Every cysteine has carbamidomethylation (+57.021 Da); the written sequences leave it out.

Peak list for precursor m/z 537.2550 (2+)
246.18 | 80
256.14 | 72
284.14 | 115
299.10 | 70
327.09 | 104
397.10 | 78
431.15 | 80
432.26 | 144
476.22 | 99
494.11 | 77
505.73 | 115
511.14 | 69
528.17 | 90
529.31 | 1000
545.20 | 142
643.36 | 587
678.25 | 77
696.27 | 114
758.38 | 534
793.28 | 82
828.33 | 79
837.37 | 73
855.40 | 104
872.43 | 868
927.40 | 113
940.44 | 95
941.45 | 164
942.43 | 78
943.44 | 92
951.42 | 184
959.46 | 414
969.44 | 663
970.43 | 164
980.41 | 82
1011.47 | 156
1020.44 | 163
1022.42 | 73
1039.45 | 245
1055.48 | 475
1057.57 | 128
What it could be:
#1 NSNDNPWVK, 0.99
Modified residues: none
Theoretical neutral mass: 1072.4938 Da
Mass error: +1.6 ppm
Intensity explained: 58%
Cleavages seen: 8 of 8
Peak assignments:
246.18,y2
432.26,y3
529.31,y4
643.36,y5
758.38,y6
872.43,y7
959.46,y8
431.15,b4
828.33,b7
927.40,b8
855.40,y7-NH3
941.45,y8-H2O
942.43,y8-NH3
299.10,b3-NH3
528.17,b5-NH3
256.14,internal PW-CO
284.14,internal PW
943.44,y8-NH3 13C

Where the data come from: Source organism: Caulobacter vibrioides NA1000. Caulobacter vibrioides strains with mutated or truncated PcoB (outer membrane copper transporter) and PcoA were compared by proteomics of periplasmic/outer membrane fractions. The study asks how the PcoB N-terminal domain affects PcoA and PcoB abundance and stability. Recorded for this sample: strain: NA1000; medium: PYE. Protein digestion was performed with trypsin. Spectra were acquired on timsTOF Pro.